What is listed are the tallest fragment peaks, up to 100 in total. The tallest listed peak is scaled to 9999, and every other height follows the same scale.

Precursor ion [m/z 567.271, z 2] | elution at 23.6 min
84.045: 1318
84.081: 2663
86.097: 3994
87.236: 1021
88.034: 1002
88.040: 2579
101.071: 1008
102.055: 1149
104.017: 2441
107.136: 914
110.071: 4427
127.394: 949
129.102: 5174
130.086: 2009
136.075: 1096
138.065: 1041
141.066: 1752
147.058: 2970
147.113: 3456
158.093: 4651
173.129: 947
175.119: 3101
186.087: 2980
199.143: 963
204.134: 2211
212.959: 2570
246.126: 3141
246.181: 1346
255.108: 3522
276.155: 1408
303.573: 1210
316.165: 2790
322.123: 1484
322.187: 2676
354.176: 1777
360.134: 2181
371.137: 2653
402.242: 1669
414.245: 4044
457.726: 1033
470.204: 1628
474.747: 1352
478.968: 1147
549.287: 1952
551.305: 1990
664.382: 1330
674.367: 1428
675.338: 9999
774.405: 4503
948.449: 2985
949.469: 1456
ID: NAC[+71.0371]VGTDLNR (confidence 0.98)
PTMs: propionamide on C3 | Molecular formula: C44H76N16O17S | Intensity explained: 32% | Cleavages seen: 5 of 9 | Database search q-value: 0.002 | Species: Bos taurus | Observed mass: 1132.527 Da | Residues whose order the peaks leave open: N1-A2, G5-D7, L8-N9
Fragment ions: 675.338 = y6, 158.093 = a2, 774.405 = y7, 86.097 = imm(L/I), 175.119 = y1, 948.449 = y8, 186.087 = b2, 88.040 = imm(D), 360.134 = b3, 402.242 = y3

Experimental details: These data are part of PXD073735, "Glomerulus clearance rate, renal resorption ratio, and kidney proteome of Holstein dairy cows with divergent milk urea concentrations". The sample was obtained from Bos taurus. Experimental condition: strain: German Holstein; material: kidney cortex and medulla; medium: total mixed ration, 15% crude protein. Protease used: trypsin. The instrument in this experiment was Q Exactive HF.